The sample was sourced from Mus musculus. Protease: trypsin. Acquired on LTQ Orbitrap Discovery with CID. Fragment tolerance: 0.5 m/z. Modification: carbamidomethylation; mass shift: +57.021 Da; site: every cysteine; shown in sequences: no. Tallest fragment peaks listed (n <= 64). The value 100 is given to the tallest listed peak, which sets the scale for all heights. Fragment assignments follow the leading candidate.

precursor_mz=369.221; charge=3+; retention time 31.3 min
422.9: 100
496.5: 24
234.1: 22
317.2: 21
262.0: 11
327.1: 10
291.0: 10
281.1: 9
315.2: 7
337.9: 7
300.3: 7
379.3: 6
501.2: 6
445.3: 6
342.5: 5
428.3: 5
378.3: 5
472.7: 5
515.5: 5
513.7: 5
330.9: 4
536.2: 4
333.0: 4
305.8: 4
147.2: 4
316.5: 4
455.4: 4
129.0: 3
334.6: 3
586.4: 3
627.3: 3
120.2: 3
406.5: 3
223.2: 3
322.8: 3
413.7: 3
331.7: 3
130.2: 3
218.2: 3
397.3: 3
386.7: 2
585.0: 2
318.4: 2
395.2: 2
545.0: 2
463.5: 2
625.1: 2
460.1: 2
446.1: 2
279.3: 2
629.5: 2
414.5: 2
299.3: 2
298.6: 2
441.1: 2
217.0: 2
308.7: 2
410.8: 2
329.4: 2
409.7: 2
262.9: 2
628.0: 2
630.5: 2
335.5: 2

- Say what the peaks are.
  120.2 immonium F, 147.2 y1, 218.2 y2, 234.1 a2, 262.0 b2, 317.2 y3, 422.9 y8²⁺, 445.3 y4, 446.1 y4 iso1, 496.5 y9²⁺, 629.5 y6

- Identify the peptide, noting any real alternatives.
  NFSKAIQVAK
How sure: high

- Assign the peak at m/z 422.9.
  The signal at m/z 422.9 corresponds to y8²⁺, namely the last 8 residues (SKAIQVAK), charge 2+.

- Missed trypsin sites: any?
  1 in total, after K4.

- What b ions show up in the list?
  b2.

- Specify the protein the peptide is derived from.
  Ryanodine receptor 2 (Ryr2, E9Q401), residues 3904 to 3913.